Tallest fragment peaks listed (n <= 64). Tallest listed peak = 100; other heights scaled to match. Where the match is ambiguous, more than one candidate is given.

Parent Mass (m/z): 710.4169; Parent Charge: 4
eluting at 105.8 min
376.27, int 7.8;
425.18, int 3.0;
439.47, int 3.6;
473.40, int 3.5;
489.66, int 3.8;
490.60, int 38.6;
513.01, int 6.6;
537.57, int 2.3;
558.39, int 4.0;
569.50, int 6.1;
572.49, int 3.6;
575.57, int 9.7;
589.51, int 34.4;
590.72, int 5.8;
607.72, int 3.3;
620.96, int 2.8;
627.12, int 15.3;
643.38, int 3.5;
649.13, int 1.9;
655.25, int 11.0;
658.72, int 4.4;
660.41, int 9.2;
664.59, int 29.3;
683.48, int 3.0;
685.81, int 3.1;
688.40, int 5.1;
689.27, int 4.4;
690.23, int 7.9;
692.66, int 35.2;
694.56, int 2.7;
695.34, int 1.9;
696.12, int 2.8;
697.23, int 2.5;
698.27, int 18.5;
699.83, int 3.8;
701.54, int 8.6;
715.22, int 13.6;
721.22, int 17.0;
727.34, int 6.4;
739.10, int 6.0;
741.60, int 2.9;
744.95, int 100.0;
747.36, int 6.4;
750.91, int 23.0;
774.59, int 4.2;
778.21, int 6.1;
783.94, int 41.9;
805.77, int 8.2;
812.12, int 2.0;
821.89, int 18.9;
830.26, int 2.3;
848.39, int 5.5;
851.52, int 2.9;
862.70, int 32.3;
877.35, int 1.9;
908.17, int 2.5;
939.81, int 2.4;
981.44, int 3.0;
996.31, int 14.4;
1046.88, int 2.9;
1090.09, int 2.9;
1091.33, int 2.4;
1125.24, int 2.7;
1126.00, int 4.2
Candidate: [TMT6plex]-HLIGQVM[Oxidation]IDK[TMT6plex]NPGITSAVNK[TMT6plex]
Confidence: 0.99
Modifications: a TMT 6/10/11-plex tag on the N-terminus, oxidation on M7, a TMT 6/10/11-plex tag on K10 and a TMT 6/10/11-plex tag on K20
Precursor mass error: -0.7 ppm
Share of listed intensity explained: 49%
Bond coverage: 10 of 19
From protein: tRNA (guanine(37)-N(1))-methyltransferase (TRMT5, Q32P41)
Taxon: Homo sapiens
Peak labels: y1 376.27, y2 490.60, b11^3+ or b3-18 575.57, y3 589.51, b9^2+ or b13^3+ 627.12, y4 660.41, b14^3+ 664.59, b15^3+ 698.27, y5 747.36, b17^3+ 750.91, b18^3+ 783.94, b10^2+ 805.77, b19^3+ 821.89, y6 848.39, y12^2+ 851.52, b11^2+ 862.70, y13^2+ 908.17, b14^2+ 996.31, b16^2+ 1090.09

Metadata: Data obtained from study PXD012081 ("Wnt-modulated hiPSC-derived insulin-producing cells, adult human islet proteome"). In terms of species, the sample is from Homo sapiens. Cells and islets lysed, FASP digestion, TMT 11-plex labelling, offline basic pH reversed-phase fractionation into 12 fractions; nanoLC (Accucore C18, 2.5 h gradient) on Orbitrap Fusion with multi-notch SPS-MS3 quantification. Proteolysis: trypsin. Instrument: Orbitrap Fusion (fragmentation by CID). Fragment m/z values are accurate only to about 0.5.